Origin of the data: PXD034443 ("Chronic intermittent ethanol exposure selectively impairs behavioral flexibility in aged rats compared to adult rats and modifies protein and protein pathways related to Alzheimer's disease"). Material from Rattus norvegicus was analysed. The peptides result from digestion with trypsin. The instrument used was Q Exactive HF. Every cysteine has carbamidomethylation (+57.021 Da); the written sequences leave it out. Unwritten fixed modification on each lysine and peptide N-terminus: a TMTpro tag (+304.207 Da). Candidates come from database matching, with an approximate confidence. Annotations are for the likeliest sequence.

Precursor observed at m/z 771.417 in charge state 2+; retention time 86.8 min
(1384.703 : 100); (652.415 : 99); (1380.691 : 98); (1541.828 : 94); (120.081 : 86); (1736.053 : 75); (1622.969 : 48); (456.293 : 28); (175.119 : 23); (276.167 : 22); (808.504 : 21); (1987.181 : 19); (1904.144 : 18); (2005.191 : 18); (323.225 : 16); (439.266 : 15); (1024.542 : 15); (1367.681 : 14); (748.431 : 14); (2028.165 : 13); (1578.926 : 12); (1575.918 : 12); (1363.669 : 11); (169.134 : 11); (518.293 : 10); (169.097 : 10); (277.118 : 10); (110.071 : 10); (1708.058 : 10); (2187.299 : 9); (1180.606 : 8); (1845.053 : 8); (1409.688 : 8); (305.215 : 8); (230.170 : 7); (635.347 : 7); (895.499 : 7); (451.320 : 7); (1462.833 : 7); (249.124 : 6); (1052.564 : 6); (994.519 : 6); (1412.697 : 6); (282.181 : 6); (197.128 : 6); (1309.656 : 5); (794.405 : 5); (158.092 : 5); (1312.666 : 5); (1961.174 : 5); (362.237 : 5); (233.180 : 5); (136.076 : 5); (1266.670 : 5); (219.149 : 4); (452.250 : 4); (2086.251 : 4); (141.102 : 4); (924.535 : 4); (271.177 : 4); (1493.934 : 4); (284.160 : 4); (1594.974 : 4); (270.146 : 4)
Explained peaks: 175.119 y1+ +R, 276.167 y2+ +T, 518.293 y4+ +LE, 794.405 y6+ +FE, 994.519 y8+ +SI, 1180.606 y9+ +W, 362.237 b1+ +G, 635.347 b3+ +WS, 748.431 b4+ +I, 895.499 b5+ +F, 1024.542 b6+ +E, 1266.670 b8+ +LE, 158.092 y1-NH3+, 1541.828 precursor+, 120.081 imm(F), 305.215 intact tag
Sequence: GWSIFELETR - 0.99
Modifications: only the fixed ones
Chemical formula: C65[13C]7H109N15[15N]2O20
Calculated monoisotopic mass: 1540.8210 Da
Taxon: Rattus norvegicus